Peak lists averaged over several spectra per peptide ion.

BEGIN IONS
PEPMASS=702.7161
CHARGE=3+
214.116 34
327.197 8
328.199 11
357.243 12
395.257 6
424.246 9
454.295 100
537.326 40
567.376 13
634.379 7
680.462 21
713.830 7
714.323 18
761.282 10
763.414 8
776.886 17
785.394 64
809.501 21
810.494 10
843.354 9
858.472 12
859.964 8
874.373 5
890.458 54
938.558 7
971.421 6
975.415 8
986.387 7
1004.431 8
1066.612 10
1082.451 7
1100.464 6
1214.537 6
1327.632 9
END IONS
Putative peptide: AAALPLPEMM[+15.9949]QQEIIPPLK (prob. 0.75) or AAALPLPEM[+15.9949]MQQEIIPPLK (prob. 0.20)
These differ only in where the modification sits.
Annotated peaks under the best match: 357.243 (y3), 454.295 (y4), 567.376 (y5), 680.462 (y6), 809.501 (y7), 785.394 (y13²⁺), 890.458 (y15²⁺), 214.116 (b3), 327.197 (b4), 424.246 (b5), 537.326 (b6), 634.379 (b7), 763.414 (b8), 776.886 (y13-NH3²⁺), 395.257 (internal ALPL), 761.282 (internal PEMM[+15.9949]QQ), 810.494 (y7 13C)

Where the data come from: Organism of origin: Zea mays. Fragmentation | CID.